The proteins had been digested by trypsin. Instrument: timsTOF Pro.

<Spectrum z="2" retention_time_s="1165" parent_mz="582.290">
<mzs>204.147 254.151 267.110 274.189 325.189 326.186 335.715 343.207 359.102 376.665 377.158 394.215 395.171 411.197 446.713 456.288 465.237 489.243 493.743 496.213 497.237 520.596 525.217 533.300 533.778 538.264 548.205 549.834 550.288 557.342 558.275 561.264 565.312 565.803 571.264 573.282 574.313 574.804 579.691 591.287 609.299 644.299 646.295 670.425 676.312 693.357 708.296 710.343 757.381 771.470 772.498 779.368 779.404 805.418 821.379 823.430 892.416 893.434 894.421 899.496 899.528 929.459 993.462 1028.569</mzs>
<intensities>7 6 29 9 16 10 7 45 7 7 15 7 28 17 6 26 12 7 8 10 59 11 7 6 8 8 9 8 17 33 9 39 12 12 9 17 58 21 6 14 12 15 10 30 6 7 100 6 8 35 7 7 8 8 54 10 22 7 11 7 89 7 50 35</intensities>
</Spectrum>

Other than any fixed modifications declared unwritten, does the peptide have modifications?
The answer is yes: oxidation on M6.

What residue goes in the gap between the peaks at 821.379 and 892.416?
A gap of 71.037 fits alanine (A), residue mass 71.037.

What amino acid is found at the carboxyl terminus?
The residue is arginine (R).

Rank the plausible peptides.
AVTAIM[Oxidation]GDDVR - almost certain

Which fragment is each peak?
mz,ion
254.151,b3-H2O
274.189,y2
325.189,b4-H2O
411.197,y7++
446.713,y8++
456.288,b5
465.237,y9-CH4SO++
497.237,y9++
538.264,y10-NH3++
550.288,prec-CH4SO++
561.264,y5
573.282,prec-H2O++
644.299,y6-CH4SO
708.296,y6
757.381,y7-CH4SO
821.379,y7
892.416,y8
993.462,y9

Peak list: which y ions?
y2, y5, y6, y7, y8 and y9.

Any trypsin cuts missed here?
No missed cleavages.

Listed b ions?
b5.